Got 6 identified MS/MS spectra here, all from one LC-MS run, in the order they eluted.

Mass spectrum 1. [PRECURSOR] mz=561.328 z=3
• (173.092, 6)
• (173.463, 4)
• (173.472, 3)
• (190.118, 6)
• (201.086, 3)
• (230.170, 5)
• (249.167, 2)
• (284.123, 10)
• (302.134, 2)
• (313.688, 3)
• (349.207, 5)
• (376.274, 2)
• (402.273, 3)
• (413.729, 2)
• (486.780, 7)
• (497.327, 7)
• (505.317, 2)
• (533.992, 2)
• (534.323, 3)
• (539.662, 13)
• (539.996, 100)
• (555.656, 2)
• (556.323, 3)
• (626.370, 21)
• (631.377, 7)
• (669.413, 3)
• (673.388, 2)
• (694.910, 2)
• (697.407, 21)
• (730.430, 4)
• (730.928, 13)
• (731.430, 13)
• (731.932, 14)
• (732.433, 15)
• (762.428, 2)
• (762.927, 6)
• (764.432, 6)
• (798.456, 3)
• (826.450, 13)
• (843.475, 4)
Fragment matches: 376.274: y1, 505.317: y2, 539.996: prec-CH4SO^3, 555.656: prec-NH3^3, 230.170: cleaved tag
Proposed sequence: [TMT6plex]-TM[Oxidation]K[TMT6plex]ENVEK[TMT6plex]
Conf.: 90%

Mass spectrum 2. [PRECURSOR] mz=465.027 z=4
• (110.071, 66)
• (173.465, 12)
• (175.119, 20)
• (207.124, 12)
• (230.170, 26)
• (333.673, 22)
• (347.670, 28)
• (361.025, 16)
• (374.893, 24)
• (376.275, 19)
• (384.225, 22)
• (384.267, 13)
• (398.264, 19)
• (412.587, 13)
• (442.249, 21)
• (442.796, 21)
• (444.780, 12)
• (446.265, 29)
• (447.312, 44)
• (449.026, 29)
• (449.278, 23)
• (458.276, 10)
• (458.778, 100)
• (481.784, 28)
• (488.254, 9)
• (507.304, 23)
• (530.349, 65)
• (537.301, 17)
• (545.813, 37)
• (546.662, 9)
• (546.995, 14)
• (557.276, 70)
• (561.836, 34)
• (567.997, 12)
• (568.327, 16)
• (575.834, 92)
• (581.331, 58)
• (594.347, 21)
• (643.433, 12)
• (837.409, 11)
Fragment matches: 376.275: y1, 447.312: y2, 594.347: y3, 488.254: b2, 458.778: b4^2, 507.304: b5^2, 575.834: b6^2, 384.225: b6^3, 530.349: y3-CH4SO, 643.433: y4-CH4SO, 449.026: prec-CH4SO^4, 110.071: immonium H, 230.170: cleaved tag, 449.278: prec-CH4SO^4 isotope
Proposed sequence: [TMT6plex]-EEAK[TMT6plex]PHIM[Oxidation]AK[TMT6plex]
Conf.: 99%

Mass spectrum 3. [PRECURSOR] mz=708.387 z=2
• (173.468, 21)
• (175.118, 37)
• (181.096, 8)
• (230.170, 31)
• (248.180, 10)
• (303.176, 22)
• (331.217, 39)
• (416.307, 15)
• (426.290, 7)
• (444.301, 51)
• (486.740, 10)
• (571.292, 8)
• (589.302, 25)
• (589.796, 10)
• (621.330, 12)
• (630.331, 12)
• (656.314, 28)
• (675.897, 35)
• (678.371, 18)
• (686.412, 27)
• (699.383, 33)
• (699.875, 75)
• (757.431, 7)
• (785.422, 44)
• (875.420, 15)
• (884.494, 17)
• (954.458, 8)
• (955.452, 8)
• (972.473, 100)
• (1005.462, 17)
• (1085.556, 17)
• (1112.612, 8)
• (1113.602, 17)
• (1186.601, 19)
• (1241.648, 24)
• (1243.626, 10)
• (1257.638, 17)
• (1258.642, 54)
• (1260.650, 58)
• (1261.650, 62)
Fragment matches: 175.118: y1, 303.176: y2, 875.420: y8, 972.473: y9, 486.740: y9^2, 1085.556: y10, 331.217: b1, 444.301: b2, 1113.602: b9, 1241.648: b10, 954.458: y9-H2O, 955.452: y9-NH3, 426.290: b2-H2O, 416.307: a2, 699.383: prec-H2O^2, 699.875: prec-NH3^2, 230.170: cleaved tag
Proposed sequence: [TMT6plex]-TLPPGTTSEQR
Conf.: 99%

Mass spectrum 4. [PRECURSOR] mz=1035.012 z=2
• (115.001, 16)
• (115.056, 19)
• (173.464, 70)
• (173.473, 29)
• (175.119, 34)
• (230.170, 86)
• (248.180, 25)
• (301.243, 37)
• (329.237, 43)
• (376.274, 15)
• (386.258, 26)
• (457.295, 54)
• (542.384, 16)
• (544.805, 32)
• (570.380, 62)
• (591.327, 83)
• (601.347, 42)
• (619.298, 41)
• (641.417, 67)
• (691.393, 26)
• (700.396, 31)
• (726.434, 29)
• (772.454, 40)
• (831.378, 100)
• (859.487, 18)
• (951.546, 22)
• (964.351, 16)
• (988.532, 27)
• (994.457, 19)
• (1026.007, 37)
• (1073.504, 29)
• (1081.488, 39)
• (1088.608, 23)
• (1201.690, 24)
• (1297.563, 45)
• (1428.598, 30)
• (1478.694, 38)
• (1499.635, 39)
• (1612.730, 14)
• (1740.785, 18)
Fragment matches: 175.119: y1, 591.327: y5, 994.457: y10, 1081.488: y11, 1297.563: y13, 1428.598: y14, 1499.635: y15, 1612.730: y16, 1740.785: y18, 329.237: b1, 386.258: b2, 457.295: b3, 570.380: b4, 641.417: b5, 772.454: b6, 859.487: b7, 988.532: b8, 1478.694: b14, 301.243: a1, 542.384: a4, 1026.007: prec-H2O^2, 230.170: cleaved tag
Proposed sequence: [TMT6plex]-VGALAMSESGSGSDVVSMR
Conf.: 99%

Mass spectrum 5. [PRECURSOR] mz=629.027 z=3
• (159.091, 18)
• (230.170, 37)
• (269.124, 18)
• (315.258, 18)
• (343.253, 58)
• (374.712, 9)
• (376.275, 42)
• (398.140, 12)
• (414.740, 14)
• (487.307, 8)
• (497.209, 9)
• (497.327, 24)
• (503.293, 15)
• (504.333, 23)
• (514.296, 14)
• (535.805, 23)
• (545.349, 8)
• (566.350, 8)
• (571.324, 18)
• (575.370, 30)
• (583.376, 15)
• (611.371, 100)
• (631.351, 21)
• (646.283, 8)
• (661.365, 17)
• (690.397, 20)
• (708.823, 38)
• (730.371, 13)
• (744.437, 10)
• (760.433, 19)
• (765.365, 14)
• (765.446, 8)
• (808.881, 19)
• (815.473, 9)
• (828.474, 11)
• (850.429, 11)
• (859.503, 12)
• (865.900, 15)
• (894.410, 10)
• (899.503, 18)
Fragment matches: 503.293: y5, 631.351: y6, 744.437: y7, 815.473: y8, 828.474: b5, 414.740: b5^2, 535.805: b7^2, 571.324: b8^2, 611.371: b3-NH3, 230.170: cleaved tag
Proposed sequence: [TMT6plex]-RLEAELEALQGTAVR
Conf.: 90%

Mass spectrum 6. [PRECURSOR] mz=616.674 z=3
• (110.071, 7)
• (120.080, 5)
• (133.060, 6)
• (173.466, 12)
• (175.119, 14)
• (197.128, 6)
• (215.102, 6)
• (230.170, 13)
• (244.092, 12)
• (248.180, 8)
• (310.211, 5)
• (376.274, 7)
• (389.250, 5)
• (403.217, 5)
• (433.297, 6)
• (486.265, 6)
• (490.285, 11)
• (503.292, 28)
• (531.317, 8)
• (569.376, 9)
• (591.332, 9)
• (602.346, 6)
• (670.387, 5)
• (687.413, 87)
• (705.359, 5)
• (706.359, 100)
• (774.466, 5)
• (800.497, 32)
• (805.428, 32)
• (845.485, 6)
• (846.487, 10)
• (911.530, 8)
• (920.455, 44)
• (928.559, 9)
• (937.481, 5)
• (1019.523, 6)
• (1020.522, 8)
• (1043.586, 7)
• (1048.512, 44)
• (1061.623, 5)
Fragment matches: 175.119: y1, 389.250: y3, 503.292: y4, 687.413: y6, 800.497: y7, 928.559: y8, 1043.586: y9, 490.285: b2, 591.332: b3, 706.359: b4, 805.428: b5, 920.455: b6, 1048.512: b7, 486.265: y4-NH3, 670.387: y6-NH3, 911.530: y8-NH3, 1020.522: a7, 215.102: DV internal, 244.092: DQ internal, 230.170: cleaved tag
Proposed sequence: [TMT6plex]-PYTDVDQLAINTIR
Conf.: 99%

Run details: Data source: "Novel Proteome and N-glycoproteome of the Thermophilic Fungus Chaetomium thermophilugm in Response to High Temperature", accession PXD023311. Sample: Thermochaetoides thermophila. Sample details: strain: CGMCC 3.17990; material: mycelium; medium: CCM medium; time: 3 days growth; temperature: 30, 50 and 55 °C mixed in one TMT set; fraction: 2. Cleavage enzyme: trypsin. Precursors were fragmented using HCD; instrument: Q Exactive Plus.